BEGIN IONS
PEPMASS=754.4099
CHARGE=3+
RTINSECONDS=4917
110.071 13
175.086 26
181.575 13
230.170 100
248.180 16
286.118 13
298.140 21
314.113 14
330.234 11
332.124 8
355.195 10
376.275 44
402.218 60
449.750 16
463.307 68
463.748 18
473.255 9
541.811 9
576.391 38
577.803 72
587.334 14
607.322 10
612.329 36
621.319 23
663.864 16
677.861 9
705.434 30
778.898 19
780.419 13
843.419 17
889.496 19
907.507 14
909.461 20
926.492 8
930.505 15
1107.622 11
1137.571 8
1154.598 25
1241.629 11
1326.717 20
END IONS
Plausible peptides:
- [TMT6plex]-GDARPAEIDSLW[Oxidation]EISK[TMT6plex], probability 90%
Modifications: a TMT 6/10/11-plex tag on the N-terminus, oxidation on W12 and a TMT 6/10/11-plex tag on K16 | Mass error: -1.2 ppm | Share of listed intensity explained: 81% | Precursor neutral mass: 2260.208 Da | Order not fixed by the main ion series: G1-D2, R4-E7, I8-D9
Matched peaks: 376.275 (y1), 463.307 (y2), 576.391 (y3), 705.434 (y4), 907.507 (y5), 1107.622 (y7), 930.505 (y14^2+), 402.218 (b2), 473.255 (b3), 926.492 (b7), 463.748 (b7^2+), 1154.598 (b9), 577.803 (b9^2+), 1241.629 (b10), 621.319 (b10^2+), 677.861 (b11^2+), 778.898 (b12^2+), 843.419 (b13^2+), 889.496 (y5-18), 612.329 (b4-17), 355.195 (b5-17^2+), 780.419 (b6-17), 909.461 (b7-17), 1137.571 (b9-17), 298.140 (internal PAE), 314.113 (internal W[Oxidation]E-18), 332.124 (internal W[Oxidation]E), 230.170 (whole tag)

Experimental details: In terms of species, the sample is from Mus musculus. Sample conditions: strain: C57BL/6J background; material: hippocampus; time: postnatal day 20; extract: total proteome (phospho-enrichment flow-through), high-pH reversed-phase fraction; tmt mix: 5 control and 5 Ndr1/2 double knockout hippocampi; fraction: high-pH fraction 4. The peptides come from proteins digested with trypsin. The instrument in this experiment was Orbitrap Eclipse; ions were fragmented by HCD.